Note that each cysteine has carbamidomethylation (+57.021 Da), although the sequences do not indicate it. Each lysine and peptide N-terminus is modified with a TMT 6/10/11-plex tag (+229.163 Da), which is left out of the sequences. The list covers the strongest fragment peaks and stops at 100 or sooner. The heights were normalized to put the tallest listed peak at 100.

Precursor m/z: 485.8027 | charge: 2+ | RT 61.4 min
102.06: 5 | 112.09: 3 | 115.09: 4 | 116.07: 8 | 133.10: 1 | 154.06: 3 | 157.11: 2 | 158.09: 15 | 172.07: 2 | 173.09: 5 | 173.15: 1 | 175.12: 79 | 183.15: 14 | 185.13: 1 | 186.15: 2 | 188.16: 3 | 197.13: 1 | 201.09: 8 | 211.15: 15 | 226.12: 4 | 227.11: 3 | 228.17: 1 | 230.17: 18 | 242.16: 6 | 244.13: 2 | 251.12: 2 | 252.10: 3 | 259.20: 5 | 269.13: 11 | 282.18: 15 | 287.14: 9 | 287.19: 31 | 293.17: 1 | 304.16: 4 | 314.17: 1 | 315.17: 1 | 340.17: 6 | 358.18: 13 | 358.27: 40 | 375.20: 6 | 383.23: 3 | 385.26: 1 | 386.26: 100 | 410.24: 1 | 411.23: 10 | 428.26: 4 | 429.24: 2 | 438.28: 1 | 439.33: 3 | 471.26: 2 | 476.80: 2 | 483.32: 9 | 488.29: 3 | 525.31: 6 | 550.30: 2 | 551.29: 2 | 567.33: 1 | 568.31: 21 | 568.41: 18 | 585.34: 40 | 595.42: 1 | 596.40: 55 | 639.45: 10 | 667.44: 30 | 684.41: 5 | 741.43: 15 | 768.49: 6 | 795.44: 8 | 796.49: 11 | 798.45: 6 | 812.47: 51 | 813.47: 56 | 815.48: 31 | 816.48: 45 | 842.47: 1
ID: GVPLAER
Estimated confidence: 99%
Elemental formula: C40[13C]4H76N11[15N]O12; Calculated mass: 969.5810 Da; Precursor error: +10.1 ppm; Bonds covered: 6 of 6; Taxon: Desulfitobacterium hafniense
Fragment annotation:
| m/z | ion |
|---|---|
| 175.12 | y1 |
| 304.16 | y2 |
| 375.20 | y3 |
| 488.29 | y4 |
| 585.34 | y5 |
| 293.17 | y5 2+ |
| 684.41 | y6 |
| 287.19 | b1 |
| 386.26 | b2 |
| 483.32 | b3 |
| 596.40 | b4 |
| 667.44 | b5 |
| 796.49 | b6 |
| 157.11 | y1-H2O |
| 158.09 | y1-NH3 |
| 287.14 | y2-NH3 |
| 358.18 | y3-NH3 |
| 471.26 | y4-NH3 |
| 567.33 | y5-H2O |
| 568.31 | y5-NH3 |
| 259.20 | a1 |
| 358.27 | a2 |
| 568.41 | a4 |
| 639.45 | a5 |
| 768.49 | a6 |
| 476.80 | precursor-H2O 2+ |
| 173.09 | internal AE-CO |
| 183.15 | internal PL-CO |
| 185.13 | internal LA |
| 197.13 | internal VP |
| 201.09 | internal AE |
| 211.15 | internal PL |
| 282.18 | internal PLA |
| 314.17 | internal LAE |
| 411.23 | internal PLAE |
| 102.06 | immonium E |
| 112.09 | immonium R-NH3 |
| 230.17 | whole tag |

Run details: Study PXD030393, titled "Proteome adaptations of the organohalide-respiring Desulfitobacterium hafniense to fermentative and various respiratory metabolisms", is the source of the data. The sample derives from Desulfitobacterium hafniense DCB-2. Conditions of this sample: strain: DCB-2; material: cells; extract: OFF-Gel peptide fraction; fraction: 07. Digestion of the proteins employed trypsin. Instrument: Orbitrap Fusion Lumos; fragmentation: HCD.